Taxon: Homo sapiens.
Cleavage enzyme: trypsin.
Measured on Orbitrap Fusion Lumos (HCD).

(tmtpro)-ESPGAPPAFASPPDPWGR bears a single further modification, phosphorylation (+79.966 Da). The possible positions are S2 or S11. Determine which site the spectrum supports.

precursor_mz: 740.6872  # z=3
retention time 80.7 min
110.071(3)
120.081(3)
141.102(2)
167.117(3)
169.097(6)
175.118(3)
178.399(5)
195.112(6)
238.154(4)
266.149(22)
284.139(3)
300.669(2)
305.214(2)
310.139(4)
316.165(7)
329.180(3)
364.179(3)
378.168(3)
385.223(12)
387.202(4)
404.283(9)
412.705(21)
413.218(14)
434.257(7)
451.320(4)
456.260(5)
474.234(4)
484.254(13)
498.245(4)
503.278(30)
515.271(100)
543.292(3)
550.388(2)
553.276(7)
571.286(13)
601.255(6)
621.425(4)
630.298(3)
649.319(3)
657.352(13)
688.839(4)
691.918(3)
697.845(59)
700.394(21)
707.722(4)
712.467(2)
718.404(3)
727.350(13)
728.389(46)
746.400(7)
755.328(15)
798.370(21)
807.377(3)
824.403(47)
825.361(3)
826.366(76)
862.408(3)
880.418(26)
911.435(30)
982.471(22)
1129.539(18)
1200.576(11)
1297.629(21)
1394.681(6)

S2 carries the modification: (tmtpro)-ES(ph)PGAPPAFASPPDPWGR. With the modification on S2 there is a fit to y13²⁺ at 697.845, b5 at 826.366 and y8 at 911.435; with it on S11 there is not.

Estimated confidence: 0.99
Matched peaks:
immonium F: 120.08
int AP-CO: 141.10
int PP-CO: 167.12
int AP: 169.10
y1: 175.12
int PP: 195.11
int APP: 266.15
int PW: 284.14
tag ion: 305.21
int PPD: 310.14
int PAF: 316.17
y6²⁺: 364.18
int PAFA: 387.20
y7²⁺: 412.71
int PPAF: 413.22
b1: 434.26
int PAFAS: 474.23
int PPAFA: 484.25
y4-NH3: 498.25
b2-H3PO4: 503.28
y4: 515.27
int PPAFAS: 571.29
b2: 601.26
y5: 630.30
y12²⁺: 649.32
b4-H3PO4: 657.35
y13-H2O²⁺: 688.84
y13²⁺: 697.85
y6: 727.35
b5-H3PO4: 728.39
b4: 755.33
a5: 798.37
y7-NH3: 807.38
y7: 824.40
b5: 826.37
y8: 911.44
y9: 982.47
y10: 1129.54
y11: 1200.58
y12: 1297.63
y13: 1394.68